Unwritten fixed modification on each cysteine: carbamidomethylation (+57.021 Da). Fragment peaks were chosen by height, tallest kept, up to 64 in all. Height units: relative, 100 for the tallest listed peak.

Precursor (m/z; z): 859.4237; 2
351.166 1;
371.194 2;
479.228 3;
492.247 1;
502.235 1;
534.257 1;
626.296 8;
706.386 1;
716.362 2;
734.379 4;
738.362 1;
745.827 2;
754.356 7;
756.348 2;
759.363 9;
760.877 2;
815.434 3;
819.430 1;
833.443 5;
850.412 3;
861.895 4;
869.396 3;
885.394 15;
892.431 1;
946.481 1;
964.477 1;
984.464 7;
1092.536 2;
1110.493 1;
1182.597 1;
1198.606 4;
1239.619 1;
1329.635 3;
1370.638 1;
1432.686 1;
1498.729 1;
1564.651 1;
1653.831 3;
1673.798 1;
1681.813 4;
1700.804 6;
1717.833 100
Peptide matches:
* SISTMK(+86.04)VMQFQGM(+15.99)K | high
Modifications: hydroxyisobutyrylation on K6 and oxidation on M13; Formula: C73H124N18O23S3; Calculated mass: 1716.8249 Da; Mass error: +4.6 ppm; Intensity explained: 82%; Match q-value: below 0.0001; Source protein: Legumain (Lgmn, O89017); Protein positions: 276-289; Residues the ladder does not order: S1-I2, S3-T4, G12-K14
Marked peaks: 351.166 (y3), 371.194 (b4-18), 479.228 (y4), 502.235 (b5-18), 534.257 (STMK(+86.04) internal), 626.296 (y5), 716.362 (b6-18), 734.379 (b6), 754.356 (y6), 759.363 (y12^2), 815.434 (b7-18), 833.443 (b7), 850.412 (precursor-18^2), 885.394 (y7), 946.481 (b8-18), 964.477 (b8), 984.464 (y8), 1092.536 (b9), 1198.606 (y9), 1239.619 (b10), 1329.635 (y10), 1717.833 (precursor)

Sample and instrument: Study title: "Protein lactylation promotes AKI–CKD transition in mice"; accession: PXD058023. This one is from Mus musculus. The sample: material: kidney. Cleavage enzyme: trypsin. MS used: timsTOF Pro. Peaks come from MaxQuant's processed lists, in which most multiply charged fragments are given as 1+.